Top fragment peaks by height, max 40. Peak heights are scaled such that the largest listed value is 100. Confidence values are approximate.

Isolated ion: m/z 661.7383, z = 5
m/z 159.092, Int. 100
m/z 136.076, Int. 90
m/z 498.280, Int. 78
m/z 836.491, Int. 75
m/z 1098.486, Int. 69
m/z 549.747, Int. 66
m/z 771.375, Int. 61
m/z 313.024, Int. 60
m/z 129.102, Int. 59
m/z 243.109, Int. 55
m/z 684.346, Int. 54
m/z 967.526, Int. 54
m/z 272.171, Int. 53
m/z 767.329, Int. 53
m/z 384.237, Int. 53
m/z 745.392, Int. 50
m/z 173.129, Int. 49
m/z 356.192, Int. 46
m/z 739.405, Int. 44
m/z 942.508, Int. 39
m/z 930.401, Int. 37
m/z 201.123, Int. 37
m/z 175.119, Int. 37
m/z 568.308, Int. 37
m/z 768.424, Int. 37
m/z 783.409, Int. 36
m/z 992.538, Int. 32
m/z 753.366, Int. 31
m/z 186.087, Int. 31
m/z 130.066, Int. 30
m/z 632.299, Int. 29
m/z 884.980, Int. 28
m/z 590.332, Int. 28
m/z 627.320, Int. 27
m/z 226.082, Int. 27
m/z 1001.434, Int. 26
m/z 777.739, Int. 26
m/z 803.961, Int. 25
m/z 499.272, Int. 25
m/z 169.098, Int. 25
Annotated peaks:
- 967.526: y9
- 739.405: y13++
- 590.332: y15+++
- 942.508: y16++
- 384.237: b3
- 498.280: b4
- 627.320: b5
- 684.346: b6
- 771.375: b7
- 129.102: y1-H2O
- 201.123: y2-NH3
- 753.366: b7-H2O
- 499.272: int FLHT
- 136.076: Y immonium
- 159.092: W immonium
Top hit: RVQNEGSWNSYVDYKIFLHTNSKAFTAK with an M+1 precursor (prob. 90%)
Mods: none
Calculated mass: 3302.6473 Da
Explained intensity: 43%
Cleavages seen: 9 of 27
Protein match: Sorting nexin-11 (SNX11, Q9Y5W9)
Residues: 25-52
Protein's organism: Homo sapiens
Neutral mass: 3303.655 Da (M+1 peak)

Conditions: Taxon: Homo sapiens. Frag. method: HCD.